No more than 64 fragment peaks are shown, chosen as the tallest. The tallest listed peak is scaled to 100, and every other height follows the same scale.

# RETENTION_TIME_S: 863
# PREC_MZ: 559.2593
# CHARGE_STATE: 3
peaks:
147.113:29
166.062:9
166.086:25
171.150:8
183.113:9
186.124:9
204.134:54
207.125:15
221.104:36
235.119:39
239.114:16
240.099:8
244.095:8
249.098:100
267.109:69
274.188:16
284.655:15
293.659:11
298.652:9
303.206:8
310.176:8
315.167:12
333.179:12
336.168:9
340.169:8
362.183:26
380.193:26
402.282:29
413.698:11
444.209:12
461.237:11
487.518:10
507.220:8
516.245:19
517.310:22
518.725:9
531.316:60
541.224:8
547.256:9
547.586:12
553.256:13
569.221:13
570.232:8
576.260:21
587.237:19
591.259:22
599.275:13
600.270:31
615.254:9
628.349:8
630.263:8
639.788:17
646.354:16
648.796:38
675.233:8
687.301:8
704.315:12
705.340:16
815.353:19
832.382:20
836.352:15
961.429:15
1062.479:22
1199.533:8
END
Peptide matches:
1. EHIPHTEQQDQEGK 0.99
Modified residues: none
Theoretical neutral mass: 1674.7598 Da
Error: -2.2 ppm
Intensity explained: 63%
Backbone bonds with an ion: 12 of 13
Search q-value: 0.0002
From protein: SPARC-like protein 1 (Sparcl1, P70663)
Position in protein: 285-298
Taxon: Mus musculus
Precursor neutral mass: 1674.756 Da
Order not fixed by the main ion series: none
What each peak is:
| m/z | ion |
|---|---|
| 147.113 | y1 |
| 186.124 | y2-H2O |
| 204.134 | y2 |
| 207.125 | PH-CO internal |
| 235.119 | PH internal |
| 239.114 | a2 |
| 244.095 | QD internal |
| 249.098 | b2-H2O |
| 267.109 | b2 |
| 298.652 | b5-H2O^2+ |
| 315.167 | y3-H2O |
| 333.179 | y3 |
| 336.168 | PHT internal |
| 362.183 | b3-H2O |
| 380.193 | b3 |
| 413.698 | b7-H2O^2+ |
| 444.209 | y4-NH3 |
| 461.237 | y4 |
| 516.245 | y13^3+ |
| 553.256 | precursor-H2O^3+ |
| 576.260 | y5 |
| 591.259 | y10-H2O^2+ |
| 599.275 | b10-H2O^2+ |
| 600.270 | y10^2+ |
| 639.788 | y11-H2O^2+ |
| 648.796 | y11^2+ |
| 687.301 | y6-NH3 |
| 705.340 | y12^2+ |
| 815.353 | y7-NH3 |
| 832.382 | y7 |
| 961.429 | y8 |
| 1062.479 | y9 |
| 1199.533 | y10 |

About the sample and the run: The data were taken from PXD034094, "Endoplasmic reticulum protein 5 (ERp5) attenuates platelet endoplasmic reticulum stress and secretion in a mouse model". Sample: Mus musculus. Recorded for this sample: genotype: wild type; material: platelet releasate; treatment: thrombin 0.5 U/ml; time: 5 min; sex: male. Cleavage enzyme: trypsin. Run on Q Exactive HF, fragmented with HCD.